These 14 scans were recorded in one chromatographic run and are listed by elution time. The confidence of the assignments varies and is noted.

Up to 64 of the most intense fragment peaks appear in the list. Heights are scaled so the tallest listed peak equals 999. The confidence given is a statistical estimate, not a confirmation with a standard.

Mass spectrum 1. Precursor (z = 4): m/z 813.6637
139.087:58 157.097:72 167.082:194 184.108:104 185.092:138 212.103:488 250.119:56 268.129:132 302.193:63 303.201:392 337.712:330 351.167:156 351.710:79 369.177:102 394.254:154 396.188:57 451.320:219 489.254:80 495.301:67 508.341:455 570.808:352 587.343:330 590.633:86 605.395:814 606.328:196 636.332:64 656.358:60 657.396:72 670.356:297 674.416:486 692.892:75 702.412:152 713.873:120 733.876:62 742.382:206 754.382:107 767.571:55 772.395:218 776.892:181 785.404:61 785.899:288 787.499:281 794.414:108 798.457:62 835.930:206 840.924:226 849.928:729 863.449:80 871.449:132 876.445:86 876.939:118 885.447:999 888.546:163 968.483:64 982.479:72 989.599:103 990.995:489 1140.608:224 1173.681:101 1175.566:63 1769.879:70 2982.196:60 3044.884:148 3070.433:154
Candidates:
- [TMTpro]-REHANIDAQSGSQAPNPSTTIS[Phospho]PGK[TMTpro] (99%)
Mods: a TMTpro tag on the N-terminus, phosphorylation on S22 and a TMTpro tag on K25
Cleavages seen: 14 of 24
Protein match: NAD-dependent protein deacetylase sirtuin-2 (Sirt2, Q8VDQ8)
Matched peaks:
mz,ion
885.447,b14^2
605.395,y3
849.928,b13^2
990.995,b16^2
212.103,PN internal
674.416,y4-H3PO4
508.341,y2
303.201,y3^2
570.808,b7^2
337.712,y4-H3PO4^2
587.343,y9-H3PO4^2
670.356,b9^2
785.899,b12^2
787.499,y5-H3PO4
840.924,b13-H2O^2
1140.608,b7
451.320,y1
772.395,y4
742.382,b11^2
606.328,b8^2
167.082,PS-H2O internal
776.892,b12-H2O^2
888.546,y6-H3PO4
394.254,y5-H3PO4^2
185.092,PS internal
713.873,b10^2
876.939,b14-NH3^2
754.382,y4-H2O
184.108,PN-CO internal
989.599,y7-H3PO4
1173.681,y9-H3PO4
876.445,b14-H2O^2
590.633,b14^3
692.892,y11-H3PO4^2
982.479,b16-NH3^2
157.097,PS-CO internal
1769.879,b14
495.301,y7-H3PO4^2
636.332,y9^2
1175.566,b20-NH3^2
798.457,b4
733.876,b11-NH3^2
396.188,PNPS internal

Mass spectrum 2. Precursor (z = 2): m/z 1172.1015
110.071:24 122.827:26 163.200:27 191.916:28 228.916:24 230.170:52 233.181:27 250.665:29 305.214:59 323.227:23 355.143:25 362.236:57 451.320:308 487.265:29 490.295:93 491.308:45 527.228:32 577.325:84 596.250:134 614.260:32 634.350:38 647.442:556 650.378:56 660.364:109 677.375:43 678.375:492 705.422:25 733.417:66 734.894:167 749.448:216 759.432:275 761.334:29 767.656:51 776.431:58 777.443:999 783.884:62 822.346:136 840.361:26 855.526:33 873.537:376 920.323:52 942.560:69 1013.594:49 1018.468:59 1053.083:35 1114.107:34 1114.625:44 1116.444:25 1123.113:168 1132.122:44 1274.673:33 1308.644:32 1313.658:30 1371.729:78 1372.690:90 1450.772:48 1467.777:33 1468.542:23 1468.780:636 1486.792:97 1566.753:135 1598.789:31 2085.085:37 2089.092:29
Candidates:
- [TMTpro]-GQSTVPPC[Carbamidomethyl]TAS[Phospho]PEPVK[TMTpro] (99%)
Mods: a TMTpro tag on the N-terminus, carbamidomethylation on C8, phosphorylation on S11 and a TMTpro tag on K16
Cleavages seen: 8 of 15
Protein match: Microtubule-associated protein 4 (Map4, P27546)
Matched peaks:
mz,ion
777.443,b5
1468.780,y11-H3PO4
647.442,y3
678.375,b4
873.537,y5
451.320,y1
759.432,b5-H2O
749.448,a5
1123.113,precursor-H3PO4^2
734.894,y11-H3PO4^2
1566.753,y11
660.364,b4-H2O
490.295,b2
1372.690,b11-H3PO4
577.325,b3
1371.729,y10-H3PO4
942.560,y6-H3PO4
783.884,y11^2
305.214,intact tag
362.236,b1
650.378,a4
1013.594,y7-H3PO4
855.526,y5-H2O
1274.673,y9-H3PO4
527.228,PPC[Carbamidomethyl]TA internal
1598.789,b13-H3PO4
355.143,PPC[Carbamidomethyl] internal

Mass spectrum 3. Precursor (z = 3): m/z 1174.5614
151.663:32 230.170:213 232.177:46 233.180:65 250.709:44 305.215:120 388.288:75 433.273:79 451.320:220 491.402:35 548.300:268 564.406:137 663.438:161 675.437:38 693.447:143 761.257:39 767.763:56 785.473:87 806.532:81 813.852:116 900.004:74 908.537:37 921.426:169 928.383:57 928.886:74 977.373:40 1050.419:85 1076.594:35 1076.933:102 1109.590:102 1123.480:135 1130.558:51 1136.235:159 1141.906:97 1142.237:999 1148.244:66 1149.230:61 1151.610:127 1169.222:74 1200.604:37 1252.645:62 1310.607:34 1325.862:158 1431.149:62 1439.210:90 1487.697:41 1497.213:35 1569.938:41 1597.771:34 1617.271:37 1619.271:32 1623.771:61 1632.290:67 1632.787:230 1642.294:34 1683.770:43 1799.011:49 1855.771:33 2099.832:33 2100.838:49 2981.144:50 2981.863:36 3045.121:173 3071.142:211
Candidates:
- [TMTpro]-QNGSNDSDRYS[Phospho]DNDEDSK[TMTpro]IELK[TMTpro] (85%)
- [TMTpro]-QNGSNDS[Phospho]DRYSDNDEDSK[TMTpro]IELK[TMTpro] (10%)
These differ only in where the modification sits.
Mods: a TMTpro tag on the N-terminus, phosphorylation on S11, a TMTpro tag on K18 and a TMTpro tag on K22
Cleavages seen: 9 of 21
Protein match: Lamina-associated polypeptide 2, isoforms beta/delta/epsilon/gamma (Tmpo, Q61029)
Matched peaks, taking the likeliest candidate:
mz,ion
451.320,y1
663.438,y6^2
1325.862,y6
693.447,y3
564.406,y2
1151.610,y14-H3PO4^2
305.215,intact tag
1141.906,precursor-H3PO4^3
1439.210,y20-H3PO4^2
785.473,y8^2
806.532,y4
433.273,b1
900.004,y10^2
1252.645,y16-H3PO4^2
1799.011,y10
1569.938,y8
675.437,y3-H2O
1200.604,y14^2

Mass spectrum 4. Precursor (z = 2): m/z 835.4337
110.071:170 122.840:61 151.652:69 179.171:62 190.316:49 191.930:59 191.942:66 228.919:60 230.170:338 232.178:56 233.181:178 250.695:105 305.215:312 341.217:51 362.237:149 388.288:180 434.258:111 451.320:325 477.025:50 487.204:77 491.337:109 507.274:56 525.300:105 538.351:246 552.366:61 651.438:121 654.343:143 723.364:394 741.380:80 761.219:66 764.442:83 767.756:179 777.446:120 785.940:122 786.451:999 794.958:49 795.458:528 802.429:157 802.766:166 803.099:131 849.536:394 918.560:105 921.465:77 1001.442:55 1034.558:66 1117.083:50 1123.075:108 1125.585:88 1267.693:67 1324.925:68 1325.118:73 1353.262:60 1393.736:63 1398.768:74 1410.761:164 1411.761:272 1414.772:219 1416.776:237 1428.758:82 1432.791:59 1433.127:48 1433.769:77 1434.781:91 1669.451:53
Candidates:
- [TMTpro]-GYES[Phospho]PTLSK[TMTpro] (99%)
Mods: a TMTpro tag on the N-terminus, phosphorylation on S4 and a TMTpro tag on K9
Cleavages seen: 7 of 8
Matched peaks:
mz,ion
786.451,precursor-H3PO4^2
723.364,b4-H3PO4
849.536,y5
451.320,y1
305.215,intact tag
538.351,y2
362.237,b1
654.343,b3
651.438,y3
918.560,y6-H3PO4
525.300,b2
921.465,b6-H3PO4
1034.558,b7-H3PO4

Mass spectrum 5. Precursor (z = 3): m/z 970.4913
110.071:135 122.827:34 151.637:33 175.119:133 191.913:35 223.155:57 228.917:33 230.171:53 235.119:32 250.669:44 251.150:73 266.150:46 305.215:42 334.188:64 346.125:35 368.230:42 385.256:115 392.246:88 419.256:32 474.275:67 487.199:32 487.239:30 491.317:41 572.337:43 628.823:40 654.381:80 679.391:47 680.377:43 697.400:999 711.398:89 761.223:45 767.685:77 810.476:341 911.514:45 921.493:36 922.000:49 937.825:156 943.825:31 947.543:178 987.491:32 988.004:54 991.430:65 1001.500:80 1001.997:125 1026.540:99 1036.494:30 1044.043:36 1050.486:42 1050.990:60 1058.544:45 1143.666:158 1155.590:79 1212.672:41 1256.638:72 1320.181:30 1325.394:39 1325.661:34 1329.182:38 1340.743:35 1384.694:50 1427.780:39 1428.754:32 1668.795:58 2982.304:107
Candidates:
- [TMTpro]-SVYGVTDETQSQS[Phospho]PVHIPSQPIR (98%)
Mods: a TMTpro tag on the N-terminus and phosphorylation on S13
Cleavages seen: 16 of 22
Protein match: Regulator of G-protein signaling 6 (Rgs6, Q9Z2H2)
Matched peaks:
mz,ion
697.400,y6
810.476,b5
947.543,y8
1143.666,y10
937.825,precursor-H3PO4^3
110.071,immonium H
175.119,y1
1001.997,b16-H3PO4^2+i
385.256,y3
1026.540,b7
711.398,b4
392.246,b1
654.381,b3
1001.500,b16-H3PO4^2
1155.590,b8
251.150,HI internal
1256.638,b9
474.275,y8^2
334.188,PVH internal
1050.990,b16^2+i
1668.795,b13-H3PO4
223.155,HI-CO internal
1384.694,b10
679.391,y6-H2O
911.514,b6
572.337,y10^2
680.377,y6-NH3
368.230,y3-NH3
1050.486,b16^2
305.215,intact tag
491.317,b2
1212.672,y11-H3PO4
1427.780,y13-H3PO4
346.125,TDE internal
1340.743,y12-H3PO4

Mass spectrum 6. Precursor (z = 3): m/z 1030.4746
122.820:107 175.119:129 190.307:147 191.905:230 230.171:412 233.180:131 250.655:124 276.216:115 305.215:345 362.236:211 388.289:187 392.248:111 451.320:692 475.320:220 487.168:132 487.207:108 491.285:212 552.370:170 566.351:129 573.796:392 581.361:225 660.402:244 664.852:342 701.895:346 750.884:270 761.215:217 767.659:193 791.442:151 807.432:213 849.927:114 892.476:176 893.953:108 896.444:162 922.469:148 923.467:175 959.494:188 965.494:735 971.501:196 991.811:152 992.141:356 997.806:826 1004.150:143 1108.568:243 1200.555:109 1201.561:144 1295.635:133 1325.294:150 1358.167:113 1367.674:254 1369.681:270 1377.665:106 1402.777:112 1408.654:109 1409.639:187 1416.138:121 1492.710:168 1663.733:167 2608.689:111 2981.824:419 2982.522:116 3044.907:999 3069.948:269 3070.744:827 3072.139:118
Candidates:
- [TMTpro]-GLGQMTTNADT[Phospho]DGDS[Phospho]YK[TMTpro]DK[TMTpro] (55%)
- [TMTpro]-GLGQMTT[Phospho]NADTDGDS[Phospho]YK[TMTpro]DK[TMTpro] (25%)
These differ only in where the modification sits.
Protein match: Beta-adducin (Add2, Q9QYB8)
Matched peaks, taking the likeliest candidate:
mz,ion
451.320,y1
701.895,y7-H3PO4^2
305.215,intact tag
750.884,y7^2
660.402,b4
581.361,y4^2
475.320,b2
362.236,b1
791.442,b5
566.351,y2
1402.777,y7-H3PO4

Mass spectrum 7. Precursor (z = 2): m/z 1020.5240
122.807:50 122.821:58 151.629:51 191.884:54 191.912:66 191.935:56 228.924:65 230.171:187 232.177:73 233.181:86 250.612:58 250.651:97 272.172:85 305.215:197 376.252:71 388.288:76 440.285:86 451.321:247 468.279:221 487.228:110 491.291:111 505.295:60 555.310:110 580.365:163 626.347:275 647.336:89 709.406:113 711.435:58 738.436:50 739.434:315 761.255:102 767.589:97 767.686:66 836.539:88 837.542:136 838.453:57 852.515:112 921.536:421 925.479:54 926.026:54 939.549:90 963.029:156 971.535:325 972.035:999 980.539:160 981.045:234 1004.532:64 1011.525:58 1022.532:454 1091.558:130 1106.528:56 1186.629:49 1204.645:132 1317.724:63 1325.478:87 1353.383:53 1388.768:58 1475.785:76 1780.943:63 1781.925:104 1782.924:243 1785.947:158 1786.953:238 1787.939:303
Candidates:
- [TMTpro]-YSALLSPS[Phospho]EQEK[TMTpro] (55%)
- [TMTpro]-YSALLS[Phospho]PSEQEK[TMTpro] (35%)
These differ only in where the modification sits.
Protein match: Arf-GAP with coiled-coil, ANK repeat and PH domain-containing protein 2 (Acap2, Q6ZQK5)
Matched peaks, taking the likeliest candidate:
mz,ion
921.536,b6-H2O
739.434,b4
626.347,b3
451.321,y1
468.279,b1
305.215,intact tag
580.365,y2
852.515,b5
555.310,b2
939.549,b6
440.285,a1
711.435,a4
1011.525,precursor-H2O^2

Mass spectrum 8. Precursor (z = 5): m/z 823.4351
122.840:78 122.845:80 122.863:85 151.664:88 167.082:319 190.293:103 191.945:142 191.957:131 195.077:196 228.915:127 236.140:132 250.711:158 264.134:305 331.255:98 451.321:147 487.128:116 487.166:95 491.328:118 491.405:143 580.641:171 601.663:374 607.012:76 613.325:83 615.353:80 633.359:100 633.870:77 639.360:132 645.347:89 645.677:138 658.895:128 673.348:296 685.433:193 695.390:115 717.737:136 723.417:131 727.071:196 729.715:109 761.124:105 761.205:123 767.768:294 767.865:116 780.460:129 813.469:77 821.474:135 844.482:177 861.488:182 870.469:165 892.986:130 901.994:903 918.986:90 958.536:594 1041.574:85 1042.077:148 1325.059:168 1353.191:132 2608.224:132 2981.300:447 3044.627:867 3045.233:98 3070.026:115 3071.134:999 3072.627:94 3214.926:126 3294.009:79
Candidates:
- [TMTpro]-VK[TMTpro]EVHDELEDLPS[Phospho]PPPPLSPPPTTS[Phospho]PHK[TMTpro] (45%)
- [TMTpro]-VK[TMTpro]EVHDELEDLPS[Phospho]PPPPLS[Phospho]PPPTTSPHK[TMTpro] (35%)
These differ only in where the modification sits.
Matched peaks, taking the likeliest candidate:
mz,ion
901.994,b10^2
958.536,b11^2
601.663,b10^3
673.348,y9^2
685.433,y3
844.482,b9^2
580.641,y13^3
1042.077,b13-H3PO4^2+i
451.321,y1
645.677,y15^3+i
821.474,y13-H3PO4^2
639.360,b11^3
723.417,b7^2
892.986,b10-H2O^2
658.895,b6^2
918.986,y14^2
645.347,y15^3
1041.574,b13-H3PO4^2

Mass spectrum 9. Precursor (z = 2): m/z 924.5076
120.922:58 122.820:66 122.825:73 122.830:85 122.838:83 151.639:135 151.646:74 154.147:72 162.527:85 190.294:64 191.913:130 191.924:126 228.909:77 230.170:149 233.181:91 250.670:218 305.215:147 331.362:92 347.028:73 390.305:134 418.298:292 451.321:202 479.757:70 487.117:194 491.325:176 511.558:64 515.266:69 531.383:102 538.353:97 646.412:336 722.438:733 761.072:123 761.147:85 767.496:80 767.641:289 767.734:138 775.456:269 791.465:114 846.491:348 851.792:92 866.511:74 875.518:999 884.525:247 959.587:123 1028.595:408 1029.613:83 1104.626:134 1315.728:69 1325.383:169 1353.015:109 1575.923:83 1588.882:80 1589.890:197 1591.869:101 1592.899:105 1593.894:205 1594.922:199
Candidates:
- [TMTpro]-LLDEALS[Phospho]PSSK[TMTpro] (99%)
Mods: a TMTpro tag on the N-terminus, phosphorylation on S7 and a TMTpro tag on K11
Cleavages seen: 8 of 10
Protein match: Chromosome alignment-maintaining phosphoprotein 1 (Champ1, Q8K327)
Matched peaks:
mz,ion
875.518,precursor-H3PO4^2
722.438,y4
1028.595,b7-H3PO4
846.491,b5
646.412,b3
418.298,b1
775.456,b4
451.321,y1
305.215,intact tag
390.305,a1
1104.626,y8-H3PO4
791.465,y5-H3PO4
531.383,b2
538.353,y2

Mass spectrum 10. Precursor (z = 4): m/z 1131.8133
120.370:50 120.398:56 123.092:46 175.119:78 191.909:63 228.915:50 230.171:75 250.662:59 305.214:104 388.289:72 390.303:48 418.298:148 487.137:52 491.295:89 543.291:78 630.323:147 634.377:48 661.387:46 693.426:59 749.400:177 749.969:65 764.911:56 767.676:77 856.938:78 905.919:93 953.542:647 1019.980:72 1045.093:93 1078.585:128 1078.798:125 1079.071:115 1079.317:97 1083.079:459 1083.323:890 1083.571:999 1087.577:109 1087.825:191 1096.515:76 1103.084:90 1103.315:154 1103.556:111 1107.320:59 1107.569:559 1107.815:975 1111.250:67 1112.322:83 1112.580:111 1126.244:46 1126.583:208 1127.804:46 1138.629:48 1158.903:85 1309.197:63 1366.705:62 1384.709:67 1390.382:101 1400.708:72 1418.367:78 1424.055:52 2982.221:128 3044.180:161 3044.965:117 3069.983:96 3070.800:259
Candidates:
- [TMTpro]-ISENY[Phospho]S[Phospho]DK[TMTpro]SDVENADESSSSILK[TMTpro]PLISPAAER (30%)
- [TMTpro]-ISENY[Phospho]SDK[TMTpro]S[Phospho]DVENADESSSSILK[TMTpro]PLISPAAER (25%)
- [TMTpro]-ISENYS[Phospho]DK[TMTpro]S[Phospho]DVENADESSSSILK[TMTpro]PLISPAAER (20%)
These differ only in where the modification sits.
Matched peaks, taking the likeliest candidate:
mz,ion
953.542,y9
418.298,b1
630.323,y6
305.214,intact tag
1045.093,y17^2
543.291,y5
175.119,y1
749.969,y11^2
1309.197,y22^2
1366.705,y23^2
1107.320,precursor-H3PO4^4
693.426,y10^2
634.377,b3
390.303,a1

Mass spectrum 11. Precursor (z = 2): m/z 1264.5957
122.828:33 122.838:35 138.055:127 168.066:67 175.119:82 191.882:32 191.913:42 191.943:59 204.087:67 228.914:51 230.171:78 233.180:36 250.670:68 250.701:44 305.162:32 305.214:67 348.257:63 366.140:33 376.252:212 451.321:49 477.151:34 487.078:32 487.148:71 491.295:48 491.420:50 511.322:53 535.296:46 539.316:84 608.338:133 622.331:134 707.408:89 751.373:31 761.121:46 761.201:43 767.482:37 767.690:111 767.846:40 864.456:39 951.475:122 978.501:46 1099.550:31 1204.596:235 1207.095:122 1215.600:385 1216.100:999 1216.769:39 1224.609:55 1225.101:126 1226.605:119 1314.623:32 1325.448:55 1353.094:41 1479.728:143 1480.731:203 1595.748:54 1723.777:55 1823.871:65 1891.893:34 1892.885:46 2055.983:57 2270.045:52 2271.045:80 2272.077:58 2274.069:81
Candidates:
- [TMTpro]-AYS[Phospho]VEDFQPENLESGGVFR (99%)
Mods: a TMTpro tag on the N-terminus and phosphorylation on S3
Cleavages seen: 11 of 18
Protein match: Somatostatin receptor type 1 (Sstr1, P30873)
Matched peaks:
mz,ion
1216.100,precursor-H3PO4^2+i
1215.600,precursor-H3PO4^2
1204.596,y11
376.252,b1
1480.731,y13+i
1479.728,y13
622.331,y6
608.338,b3-H3PO4
951.475,b6-H3PO4
1226.605,b8-H3PO4
707.408,b4-H3PO4
539.316,b2
175.119,y1
305.214,intact tag
348.257,a1
1723.777,y15
511.322,a2
978.501,y9
535.296,y5
1892.885,y17-H3PO4+i
864.456,y8
1891.893,y17-H3PO4
305.162,y2-NH3
751.373,y7

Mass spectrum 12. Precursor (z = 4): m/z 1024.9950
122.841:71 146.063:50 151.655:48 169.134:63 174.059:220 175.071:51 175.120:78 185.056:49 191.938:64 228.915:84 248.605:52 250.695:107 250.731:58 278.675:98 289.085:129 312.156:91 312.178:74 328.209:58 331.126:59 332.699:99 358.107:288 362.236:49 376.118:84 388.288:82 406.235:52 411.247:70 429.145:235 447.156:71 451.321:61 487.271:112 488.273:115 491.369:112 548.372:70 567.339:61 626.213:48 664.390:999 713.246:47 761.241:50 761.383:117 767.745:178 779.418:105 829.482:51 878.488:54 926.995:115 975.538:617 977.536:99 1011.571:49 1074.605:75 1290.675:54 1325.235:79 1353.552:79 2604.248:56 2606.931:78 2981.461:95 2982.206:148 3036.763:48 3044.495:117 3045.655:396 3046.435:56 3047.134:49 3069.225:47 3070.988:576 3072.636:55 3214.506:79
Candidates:
- [Acetyl]-MDSASQDINLNS[Phospho]PNK[TMTpro]GVLSDFM[Oxidation]TDVPVDPGVVHR (70%)
- [Acetyl]-MDSASQDINLNSPNK[TMTpro]GVLS[Phospho]DFM[Oxidation]TDVPVDPGVVHR (15%)
These differ only in where the modification sits.
Protein match: Tumor protein D54 (Tpd52l2, Q9CYZ2)
Matched peaks, taking the likeliest candidate:
mz,ion
664.390,y6
975.538,y9
358.107,b3-H2O
429.145,b4-H2O
174.059,b1
289.085,b2
488.273,y9^2
779.418,y7
332.699,y6^2
312.156,DVP internal
376.118,b3
175.120,y1
1074.605,y10
312.178,y2
447.156,b4
411.247,y3
567.339,y5
331.126,SQD internal
878.488,y8
1290.675,y12
146.063,a1

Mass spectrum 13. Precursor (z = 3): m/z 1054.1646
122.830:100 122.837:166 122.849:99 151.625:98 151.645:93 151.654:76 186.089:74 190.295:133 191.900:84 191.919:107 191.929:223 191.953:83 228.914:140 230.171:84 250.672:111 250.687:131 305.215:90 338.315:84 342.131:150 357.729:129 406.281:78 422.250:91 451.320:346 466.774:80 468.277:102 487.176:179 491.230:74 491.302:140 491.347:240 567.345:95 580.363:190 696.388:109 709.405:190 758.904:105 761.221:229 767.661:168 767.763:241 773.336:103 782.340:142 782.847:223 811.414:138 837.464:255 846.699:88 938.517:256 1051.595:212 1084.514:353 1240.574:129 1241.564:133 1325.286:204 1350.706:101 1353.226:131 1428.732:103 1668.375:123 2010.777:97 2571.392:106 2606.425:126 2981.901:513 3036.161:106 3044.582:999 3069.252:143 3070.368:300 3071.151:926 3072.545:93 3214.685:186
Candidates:
- [TMTpro]-YVEDTDGSS[Phospho]PEDLM[Oxidation]AVLTGAEEK[TMTpro] (90%)
- [TMTpro]-YVEDTDGS[Phospho]SPEDLM[Oxidation]AVLTGAEEK[TMTpro] (10%)
These differ only in where the modification sits.
Mods: a TMTpro tag on the N-terminus, phosphorylation on S9, oxidation on M14 and a TMTpro tag on K23
Cleavages seen: 11 of 22
Protein match: Reticulon-3 (Rtn3, Q9ES97)
Matched peaks, taking the likeliest candidate:
mz,ion
1084.514,b7
451.320,y1
938.517,y6
837.464,y5
1051.595,y7
580.363,y2
709.405,y3
342.131,PED internal
811.414,b4
1240.574,b9-H3PO4
696.388,b3
468.277,b1
567.345,b2
305.215,intact tag

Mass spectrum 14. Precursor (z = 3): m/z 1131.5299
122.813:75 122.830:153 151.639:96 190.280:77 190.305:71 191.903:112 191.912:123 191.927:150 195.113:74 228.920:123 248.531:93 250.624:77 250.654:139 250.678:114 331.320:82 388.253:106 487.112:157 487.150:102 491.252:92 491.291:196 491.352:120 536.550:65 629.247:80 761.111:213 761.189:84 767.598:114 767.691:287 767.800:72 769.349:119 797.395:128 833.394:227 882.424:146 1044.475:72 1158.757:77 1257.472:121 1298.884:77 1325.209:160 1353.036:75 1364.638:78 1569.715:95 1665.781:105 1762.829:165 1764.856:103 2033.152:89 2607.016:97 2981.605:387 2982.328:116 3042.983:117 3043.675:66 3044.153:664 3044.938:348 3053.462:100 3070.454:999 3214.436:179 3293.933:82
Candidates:
- [TMTpro]-T[Phospho]PADDEEDILFPPPTLTDEDFSPFGSR (60%)
Matched peaks:
mz,ion
833.394,y15^2
1762.829,y16
797.395,y7
769.349,b4
1665.781,y15
1044.475,b7-H3PO4

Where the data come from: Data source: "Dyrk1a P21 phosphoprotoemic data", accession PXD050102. Sample from Mus musculus. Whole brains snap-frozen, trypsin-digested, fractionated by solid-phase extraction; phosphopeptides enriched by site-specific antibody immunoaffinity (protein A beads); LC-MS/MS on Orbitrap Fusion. Recorded for this sample: material: whole brain; time: postnatal day 21; extract: phosphopeptide immunoaffinity enrichment. Proteins were digested with trypsin. These are HCD spectra acquired on Orbitrap Fusion.